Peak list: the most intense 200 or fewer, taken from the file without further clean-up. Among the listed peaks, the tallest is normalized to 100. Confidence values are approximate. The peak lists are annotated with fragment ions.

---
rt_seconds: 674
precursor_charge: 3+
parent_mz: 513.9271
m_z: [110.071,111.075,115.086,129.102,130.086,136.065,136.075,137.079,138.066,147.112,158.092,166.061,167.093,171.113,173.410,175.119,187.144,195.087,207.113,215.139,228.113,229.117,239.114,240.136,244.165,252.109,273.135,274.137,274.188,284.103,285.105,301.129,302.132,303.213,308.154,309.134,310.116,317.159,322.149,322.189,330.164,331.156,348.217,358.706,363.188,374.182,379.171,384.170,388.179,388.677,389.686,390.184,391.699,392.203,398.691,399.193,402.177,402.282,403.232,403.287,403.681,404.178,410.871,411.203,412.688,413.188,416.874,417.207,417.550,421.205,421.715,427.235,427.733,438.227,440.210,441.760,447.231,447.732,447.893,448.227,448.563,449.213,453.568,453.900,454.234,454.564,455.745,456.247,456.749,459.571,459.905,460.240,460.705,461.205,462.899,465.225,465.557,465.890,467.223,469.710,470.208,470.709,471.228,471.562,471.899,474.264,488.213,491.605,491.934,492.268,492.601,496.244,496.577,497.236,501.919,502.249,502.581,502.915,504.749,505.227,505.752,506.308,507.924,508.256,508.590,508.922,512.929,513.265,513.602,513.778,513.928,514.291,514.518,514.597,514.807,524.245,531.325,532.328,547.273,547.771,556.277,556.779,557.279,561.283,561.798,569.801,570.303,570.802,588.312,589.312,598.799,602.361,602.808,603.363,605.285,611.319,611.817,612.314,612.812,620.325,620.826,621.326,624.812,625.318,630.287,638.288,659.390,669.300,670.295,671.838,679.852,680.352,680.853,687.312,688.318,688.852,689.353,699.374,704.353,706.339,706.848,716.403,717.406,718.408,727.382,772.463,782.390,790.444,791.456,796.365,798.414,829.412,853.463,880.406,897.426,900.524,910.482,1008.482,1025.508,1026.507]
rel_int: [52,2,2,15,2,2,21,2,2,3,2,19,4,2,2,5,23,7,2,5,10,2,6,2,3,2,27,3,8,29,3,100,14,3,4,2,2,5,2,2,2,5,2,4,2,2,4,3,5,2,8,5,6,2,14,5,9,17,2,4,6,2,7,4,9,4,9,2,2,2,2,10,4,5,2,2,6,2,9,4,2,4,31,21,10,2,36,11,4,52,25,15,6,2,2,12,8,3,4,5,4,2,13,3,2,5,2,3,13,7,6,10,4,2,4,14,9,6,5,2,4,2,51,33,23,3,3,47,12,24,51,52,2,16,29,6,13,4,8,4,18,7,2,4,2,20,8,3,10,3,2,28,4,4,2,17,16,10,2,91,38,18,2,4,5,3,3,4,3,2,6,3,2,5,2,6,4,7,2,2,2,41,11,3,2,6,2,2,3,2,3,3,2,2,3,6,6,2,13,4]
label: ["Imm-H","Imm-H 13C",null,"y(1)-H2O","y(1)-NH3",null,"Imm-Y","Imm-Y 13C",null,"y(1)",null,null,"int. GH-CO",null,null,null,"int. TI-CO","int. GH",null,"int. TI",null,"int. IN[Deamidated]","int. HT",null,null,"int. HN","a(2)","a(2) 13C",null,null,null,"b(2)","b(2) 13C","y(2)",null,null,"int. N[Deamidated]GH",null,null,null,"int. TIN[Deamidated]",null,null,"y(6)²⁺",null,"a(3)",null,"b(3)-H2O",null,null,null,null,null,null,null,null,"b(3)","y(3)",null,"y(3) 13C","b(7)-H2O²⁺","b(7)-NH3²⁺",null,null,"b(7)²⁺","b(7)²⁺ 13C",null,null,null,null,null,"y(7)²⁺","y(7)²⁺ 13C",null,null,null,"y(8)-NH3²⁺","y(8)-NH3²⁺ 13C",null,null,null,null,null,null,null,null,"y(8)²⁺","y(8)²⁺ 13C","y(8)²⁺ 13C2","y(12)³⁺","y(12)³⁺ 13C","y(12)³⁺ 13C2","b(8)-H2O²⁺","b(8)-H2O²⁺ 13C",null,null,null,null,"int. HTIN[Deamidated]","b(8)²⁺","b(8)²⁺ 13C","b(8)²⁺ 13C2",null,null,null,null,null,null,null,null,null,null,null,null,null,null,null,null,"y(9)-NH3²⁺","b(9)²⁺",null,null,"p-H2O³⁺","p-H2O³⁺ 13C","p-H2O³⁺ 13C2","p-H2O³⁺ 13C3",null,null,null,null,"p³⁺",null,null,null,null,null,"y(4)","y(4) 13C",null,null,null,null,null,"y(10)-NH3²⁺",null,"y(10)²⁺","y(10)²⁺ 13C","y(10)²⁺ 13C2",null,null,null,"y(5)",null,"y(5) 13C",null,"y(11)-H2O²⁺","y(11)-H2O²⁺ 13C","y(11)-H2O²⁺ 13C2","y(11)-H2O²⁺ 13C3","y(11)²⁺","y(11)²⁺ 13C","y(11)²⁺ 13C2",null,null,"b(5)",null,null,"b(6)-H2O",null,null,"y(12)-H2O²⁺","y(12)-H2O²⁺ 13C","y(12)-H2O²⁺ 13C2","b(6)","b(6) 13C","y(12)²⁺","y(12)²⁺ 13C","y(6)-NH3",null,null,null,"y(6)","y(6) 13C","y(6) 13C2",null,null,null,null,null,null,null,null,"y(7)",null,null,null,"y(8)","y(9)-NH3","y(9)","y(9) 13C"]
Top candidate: YHTIN[Deamidated]GHNAEVRK, probability 0.99
Monoisotopic mass: 1538.7590 Da
Precursor error: +0.3 ppm
Matched intensity: 60%
Bond coverage: 12 of 12
Species: Homo sapiens

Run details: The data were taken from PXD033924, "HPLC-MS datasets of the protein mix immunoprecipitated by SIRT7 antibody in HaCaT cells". Sample source (organism): Homo sapiens. The sample: strain: HaCaT; material: keratinocyte cell lysate; medium: DMEM with 10% fetal bovine serum. Enzyme: trypsin. Spectra from Orbitrap Fusion, fragmentation method HCD.